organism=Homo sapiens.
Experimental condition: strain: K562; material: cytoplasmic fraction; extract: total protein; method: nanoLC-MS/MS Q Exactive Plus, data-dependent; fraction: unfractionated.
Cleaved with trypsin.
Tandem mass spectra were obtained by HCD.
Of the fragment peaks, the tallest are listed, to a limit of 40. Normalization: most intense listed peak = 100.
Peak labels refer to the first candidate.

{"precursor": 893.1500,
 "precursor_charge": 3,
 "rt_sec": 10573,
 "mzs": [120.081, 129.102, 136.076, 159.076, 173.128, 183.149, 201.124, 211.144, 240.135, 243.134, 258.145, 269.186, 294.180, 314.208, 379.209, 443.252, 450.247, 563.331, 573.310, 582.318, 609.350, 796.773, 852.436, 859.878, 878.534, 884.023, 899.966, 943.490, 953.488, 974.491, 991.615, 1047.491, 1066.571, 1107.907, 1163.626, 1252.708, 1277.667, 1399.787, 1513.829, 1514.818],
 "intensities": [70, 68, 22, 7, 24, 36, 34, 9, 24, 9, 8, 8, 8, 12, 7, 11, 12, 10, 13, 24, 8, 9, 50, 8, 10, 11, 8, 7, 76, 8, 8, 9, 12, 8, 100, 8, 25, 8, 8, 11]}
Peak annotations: 1163.63 -> y11, 953.49 -> y9, 120.08 -> immonium F, 852.44 -> y8, 183.15 -> internal PI-28, 201.12 -> b2, 1277.67 -> y12, 582.32 -> y11^2, 173.13 -> a2, 240.14 -> internal EK-18, 573.31 -> y11-18^2, 1066.57 -> y10, 450.25 -> y4, 314.21 -> b3, 443.25 -> b4, 563.33 -> y5, 878.53 -> b8, 243.13 -> internal IE, 211.14 -> internal PI, 899.97 -> y17^2, 991.62 -> b9, 258.15 -> internal EK, 1252.71 -> b12, 1399.79 -> b13, 1513.83 -> b14, 379.21 -> y3, 159.08 -> internal TG
Match: SLIEKPPILSSSFNPITGTMLAGFR with an M+1 precursor, 85%
Formula: C122H198N30O35S; Share of listed intensity explained: 77%; Backbone bonds with an ion: 14 of 24; Source protein: Mediator of RNA polymerase II transcription subunit 19 (MED19, A0JLT2); Protein positions: 129-153; Species: Homo sapiens; Measured neutral mass: 2676.428 Da (M+1 peak)